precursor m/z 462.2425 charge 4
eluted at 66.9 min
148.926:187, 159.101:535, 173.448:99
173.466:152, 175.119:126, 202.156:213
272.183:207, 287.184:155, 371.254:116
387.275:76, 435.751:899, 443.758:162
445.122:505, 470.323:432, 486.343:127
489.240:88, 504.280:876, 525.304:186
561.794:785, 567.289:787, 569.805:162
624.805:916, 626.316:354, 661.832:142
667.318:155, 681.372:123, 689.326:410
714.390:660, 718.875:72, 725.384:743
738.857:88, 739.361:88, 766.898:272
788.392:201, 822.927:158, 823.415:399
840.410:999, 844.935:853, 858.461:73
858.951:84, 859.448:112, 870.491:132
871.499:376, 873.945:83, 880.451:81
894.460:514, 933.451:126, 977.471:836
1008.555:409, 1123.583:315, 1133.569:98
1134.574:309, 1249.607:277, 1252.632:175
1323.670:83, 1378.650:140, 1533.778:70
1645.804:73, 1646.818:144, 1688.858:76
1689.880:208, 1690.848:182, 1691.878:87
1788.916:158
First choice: ALEPPAEDHRDEVVLR
Confidence: confident
Precursor mass error: +1.5 ppm; Explained intensity: 75%; Backbone bonds with an ion: 12 of 15; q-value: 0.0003; Protein: Rho GTPase-activating protein 23 (Arhgap23, Q69ZH9); Location: 475-490; Organism: Mus musculus; Order not shown by the fragments: A1-L2, E3-P5
Annotated peaks:
148.926:187 (n/a), 159.101:535 (z1), 173.448:99 (n/a)
173.466:152 (n/a), 175.119:126 (y1), 202.156:213 (c2)
272.183:207 (z2), 287.184:155 (n/a), 371.254:116 (z3)
387.275:76 (y3), 435.751:899 (z7++), 443.758:162 (n/a)
445.122:505 (n/a), 470.323:432 (z4), 486.343:127 (y4)
489.240:88 (c9++), 504.280:876 (z8++), 525.304:186 (c5)
561.794:785 (z9++), 567.289:787 (c10++), 569.805:162 (n/a)
624.805:916 (c11++), 626.316:354 (z10++), 661.832:142 (z11++)
667.318:155 (n/a), 681.372:123 (n/a), 689.326:410 (c12++)
714.390:660 (z6), 718.875:72 (n/a), 725.384:743 (c7)
738.857:88 (c13++), 739.361:88 (c13++ iso1), 766.898:272 (n/a)
788.392:201 (c14++), 822.927:158 (n/a), 823.415:399 (z14++)
840.410:999 (c8), 844.935:853 (c15++), 858.461:73 (n/a)
858.951:84 (n/a), 859.448:112 (n/a), 870.491:132 (z7)
871.499:376 (z7+H), 873.945:83 (n/a), 880.451:81 (n/a)
894.460:514 (n/a), 933.451:126 (n/a), 977.471:836 (c9)
1008.555:409 (z8+H), 1123.583:315 (z9+H), 1133.569:98 (c10)
1134.574:309 (n/a), 1249.607:277 (n/a), 1252.632:175 (z10+H)
1323.670:83 (z11+H), 1378.650:140 (n/a), 1533.778:70 (n/a)
1645.804:73 (z14), 1646.818:144 (z14+H), 1688.858:76 (c15)
1689.880:208 (n/a), 1690.848:182 (n/a), 1691.878:87 (n/a)
1788.916:158 (n/a)

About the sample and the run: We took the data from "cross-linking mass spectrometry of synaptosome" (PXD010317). Sample organism: Mus musculus. Experimental condition: run type: fraction series; strain: C57BL/6; material: cerebellum; extract: synaptosome fraction; treatment: DSSO cross-linking; fraction: SCX fraction 18. Digestion of the proteins employed trypsin. Fragmentation was carried out by ETD, with LTQ Orbitrap Elite as the instrument.